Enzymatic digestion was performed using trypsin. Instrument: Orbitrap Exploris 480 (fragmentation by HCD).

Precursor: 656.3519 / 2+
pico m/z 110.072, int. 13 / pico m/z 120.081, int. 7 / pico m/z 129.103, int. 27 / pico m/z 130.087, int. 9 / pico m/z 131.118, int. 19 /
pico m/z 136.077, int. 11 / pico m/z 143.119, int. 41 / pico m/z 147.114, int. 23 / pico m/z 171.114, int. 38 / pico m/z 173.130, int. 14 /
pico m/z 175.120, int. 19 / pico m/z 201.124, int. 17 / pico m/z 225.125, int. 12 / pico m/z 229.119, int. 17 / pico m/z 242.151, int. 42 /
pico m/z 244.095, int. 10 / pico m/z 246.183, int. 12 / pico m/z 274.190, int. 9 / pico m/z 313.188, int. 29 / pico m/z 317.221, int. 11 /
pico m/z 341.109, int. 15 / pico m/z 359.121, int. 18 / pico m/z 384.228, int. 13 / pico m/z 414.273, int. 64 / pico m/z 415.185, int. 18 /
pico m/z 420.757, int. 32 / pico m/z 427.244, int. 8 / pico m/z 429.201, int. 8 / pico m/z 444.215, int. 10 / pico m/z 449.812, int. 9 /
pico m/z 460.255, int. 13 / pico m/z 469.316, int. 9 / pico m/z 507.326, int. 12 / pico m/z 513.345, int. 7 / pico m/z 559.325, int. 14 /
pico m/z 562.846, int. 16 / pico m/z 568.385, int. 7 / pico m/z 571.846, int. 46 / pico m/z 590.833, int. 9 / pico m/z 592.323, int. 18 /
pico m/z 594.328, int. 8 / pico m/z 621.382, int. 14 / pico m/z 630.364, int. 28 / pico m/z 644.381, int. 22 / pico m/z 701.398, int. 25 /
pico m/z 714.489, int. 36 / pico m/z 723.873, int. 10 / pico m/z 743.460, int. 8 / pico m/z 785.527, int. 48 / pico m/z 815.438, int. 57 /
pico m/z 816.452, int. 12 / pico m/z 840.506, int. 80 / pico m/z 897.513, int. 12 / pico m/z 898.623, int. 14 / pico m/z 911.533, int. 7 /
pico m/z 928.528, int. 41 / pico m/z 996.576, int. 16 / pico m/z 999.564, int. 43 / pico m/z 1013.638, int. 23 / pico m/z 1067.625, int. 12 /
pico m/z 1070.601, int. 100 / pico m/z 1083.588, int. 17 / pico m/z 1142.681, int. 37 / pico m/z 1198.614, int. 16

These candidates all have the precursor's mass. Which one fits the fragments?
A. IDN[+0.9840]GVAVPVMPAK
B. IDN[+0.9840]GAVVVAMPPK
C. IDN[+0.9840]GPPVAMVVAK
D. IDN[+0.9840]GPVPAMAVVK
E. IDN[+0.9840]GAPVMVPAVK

The answer is E. b and y ions matched in the spectrum: 5 for A, 7 for B, 6 for C, 6 for D and 13 for E.

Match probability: 0.98
Peak assignments: y1-H2O 129.103 | y1-NH3 130.087 | y1 147.114 | a2 201.124 | b2 229.119 | internal-N[+0.9840]GA 244.095 | y2 246.183 | y3 317.221 | internal-DN[+0.9840]GA 359.121 | y4 414.273 | y8^2 420.757 | y5 513.345 | y6 644.381 | y7 743.460 | y8 840.506 | y9 911.533 | y11 1083.588 | y12 1198.614